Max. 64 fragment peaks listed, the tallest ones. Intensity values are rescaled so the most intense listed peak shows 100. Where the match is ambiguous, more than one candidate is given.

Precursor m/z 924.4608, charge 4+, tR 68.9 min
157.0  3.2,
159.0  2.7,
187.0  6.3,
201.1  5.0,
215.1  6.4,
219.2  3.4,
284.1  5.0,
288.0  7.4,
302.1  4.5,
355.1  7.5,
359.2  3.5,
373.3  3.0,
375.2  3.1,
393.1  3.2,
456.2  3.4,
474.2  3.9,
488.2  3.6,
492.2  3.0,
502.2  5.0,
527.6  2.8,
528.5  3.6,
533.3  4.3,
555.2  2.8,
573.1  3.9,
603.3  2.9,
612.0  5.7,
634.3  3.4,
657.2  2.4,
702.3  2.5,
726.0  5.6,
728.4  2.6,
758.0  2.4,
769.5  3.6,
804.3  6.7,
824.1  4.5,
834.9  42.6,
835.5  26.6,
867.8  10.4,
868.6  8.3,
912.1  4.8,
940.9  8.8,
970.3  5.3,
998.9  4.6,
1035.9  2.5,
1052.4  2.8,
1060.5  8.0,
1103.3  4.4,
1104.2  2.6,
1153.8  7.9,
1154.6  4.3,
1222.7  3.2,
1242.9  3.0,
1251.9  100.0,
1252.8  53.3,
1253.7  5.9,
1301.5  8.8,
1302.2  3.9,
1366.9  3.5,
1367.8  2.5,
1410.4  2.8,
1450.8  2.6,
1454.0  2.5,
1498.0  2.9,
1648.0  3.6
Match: DVSAEAESSSMVPVTTEEAKPVPMPAHIAVTPSTTK
P(correct): 0.99
Alternative assignments: none close
Elemental formula: C158H260N40O57S2
Theoretical neutral mass: 3693.8117 Da
Mass error: +0.6 ppm
Matched intensity: 55%
Backbone bonds with an ion: 19 of 35
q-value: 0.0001
Organism: Mus musculus
Fragment matches: 533.3 is y5, 634.3 is y6, 804.3 is y8, 1222.7 is y12, 612.0 is y12++, 1450.8 is y14, 726.0 is y14++, 824.1 is y16++, 1103.3 is y21++, 1153.8 is y22++, 1251.9 is y24++, 834.9 is y24+++, 1301.5 is y25++, 867.8 is y25+++, 1366.9 is y26++, 1410.4 is y27++, 940.9 is y27+++, 1454.0 is y28++, 215.1 is b2, 302.1 is b3, 373.3 is b4, 502.2 is b5, 573.1 is b6, 702.3 is b7, 284.1 is b3-H2O, 355.1 is b4-H2O, 555.2 is b6-H2O

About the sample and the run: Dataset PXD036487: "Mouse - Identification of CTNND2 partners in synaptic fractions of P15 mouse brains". The sample was obtained from Mus musculus. Sample conditions: strain: Swiss; material: brain synaptic membrane fraction; time: postnatal day 15. Digested with trypsin. Peptides were fragmented with HCD and the spectra were recorded on Orbitrap Fusion. Expect fragment mass errors of up to 0.5 m/z.